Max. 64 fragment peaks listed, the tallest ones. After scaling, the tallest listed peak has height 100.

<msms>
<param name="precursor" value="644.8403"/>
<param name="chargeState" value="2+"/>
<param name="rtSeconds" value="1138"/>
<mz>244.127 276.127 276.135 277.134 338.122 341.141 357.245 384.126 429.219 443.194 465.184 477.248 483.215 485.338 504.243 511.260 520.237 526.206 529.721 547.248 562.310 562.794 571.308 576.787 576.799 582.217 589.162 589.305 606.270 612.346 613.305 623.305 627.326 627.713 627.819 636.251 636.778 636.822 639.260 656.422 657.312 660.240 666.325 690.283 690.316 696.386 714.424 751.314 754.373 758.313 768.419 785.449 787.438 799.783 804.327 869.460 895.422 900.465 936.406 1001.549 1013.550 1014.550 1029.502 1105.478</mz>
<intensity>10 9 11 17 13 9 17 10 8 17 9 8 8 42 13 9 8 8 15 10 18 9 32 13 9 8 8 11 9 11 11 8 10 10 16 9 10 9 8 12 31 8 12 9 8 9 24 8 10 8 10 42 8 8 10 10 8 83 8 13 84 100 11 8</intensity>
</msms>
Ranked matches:
1. FQLDANDKPLK, 0.99
PTMs: none
Chemical formula: C58H93N15O18
Theoretical neutral mass: 1287.6823 Da
Precursor error: -12.6 ppm
Intensity explained: 50%
Bond coverage: 8 of 10
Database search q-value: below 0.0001
Measured neutral mass: 1287.666 Da
Assigned peaks: {"276.135": "b(2)+", "357.245": "y(3)+", "485.338": "y(4)+", "504.243": "b(4)+", "562.310": "y(10)-H2O++", "562.794": "b(10)-H2O++", "571.308": "y(10)++", "696.386": "y(6)-H2O+", "714.424": "y(6)+", "768.419": "y(7)-NH3+", "785.449": "y(7)+", "900.465": "y(8)+", "1013.550": "y(9)+", "1014.550": "y(9)+ M+1", "1029.502": "b(9)+"}

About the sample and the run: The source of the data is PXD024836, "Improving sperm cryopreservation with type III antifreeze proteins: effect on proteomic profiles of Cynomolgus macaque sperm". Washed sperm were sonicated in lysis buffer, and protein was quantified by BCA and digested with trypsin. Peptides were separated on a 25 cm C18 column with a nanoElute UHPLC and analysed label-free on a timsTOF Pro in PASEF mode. Sample details: organism: Macaca fascicularis; material: sperm. Enzyme: trypsin. Spectra from timsTOF Pro.